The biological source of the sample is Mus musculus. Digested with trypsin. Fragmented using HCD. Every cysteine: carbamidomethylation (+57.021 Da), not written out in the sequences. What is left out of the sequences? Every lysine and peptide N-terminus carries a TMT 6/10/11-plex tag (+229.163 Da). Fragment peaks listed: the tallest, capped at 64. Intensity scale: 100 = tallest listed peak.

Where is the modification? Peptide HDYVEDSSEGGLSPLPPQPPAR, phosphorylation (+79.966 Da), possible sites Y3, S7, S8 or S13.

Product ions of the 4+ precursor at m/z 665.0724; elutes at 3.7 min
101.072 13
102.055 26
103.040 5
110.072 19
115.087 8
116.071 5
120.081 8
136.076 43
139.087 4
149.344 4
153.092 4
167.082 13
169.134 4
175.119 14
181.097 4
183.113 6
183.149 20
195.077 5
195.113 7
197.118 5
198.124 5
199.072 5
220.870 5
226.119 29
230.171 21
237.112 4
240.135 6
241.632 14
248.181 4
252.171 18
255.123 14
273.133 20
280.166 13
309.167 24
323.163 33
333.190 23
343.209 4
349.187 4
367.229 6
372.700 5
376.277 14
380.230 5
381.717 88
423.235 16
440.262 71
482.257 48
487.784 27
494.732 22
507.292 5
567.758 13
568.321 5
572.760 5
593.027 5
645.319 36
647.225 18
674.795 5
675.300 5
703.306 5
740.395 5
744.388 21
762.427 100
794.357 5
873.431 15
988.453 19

ion(s): b10²⁺ at 674.795 and b11²⁺ at 703.306 | fits: S13 | does not fit: S8. When tested against b10²⁺ at 674.795 and b11²⁺ at 703.306, the placement at S13 holds and the placement at S7 does not. For b3²⁺ at 323.163, b6²⁺ at 494.732 and b3 at 645.319, S13 gives a match and placement on Y3 gives none. Localized to S13: HDYVEDSSEGGLS[Phospho]PLPPQPPAR.

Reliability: 95%
Interpreted peaks:
101.072,immonium Q
102.055,immonium E
110.072,immonium H
136.076,immonium Y
175.119,y1
195.113,internal PP
198.124,internal PQ-CO
226.119,internal PQ
230.171,tag ion
241.632,b2²⁺
323.163,b3²⁺
333.190,y6²⁺
343.209,y3
367.229,b1
372.700,b4²⁺
381.717,y7²⁺
423.235,y4-NH3
440.262,y4
482.257,b2
494.732,b6²⁺
568.321,y5
572.760,b8-H2O²⁺
645.319,b3
674.795,b10²⁺
675.300,b10²⁺+i
703.306,b11²⁺
744.388,b4
762.427,y7
794.357,b13-H3PO4²⁺
873.431,b5
988.453,b6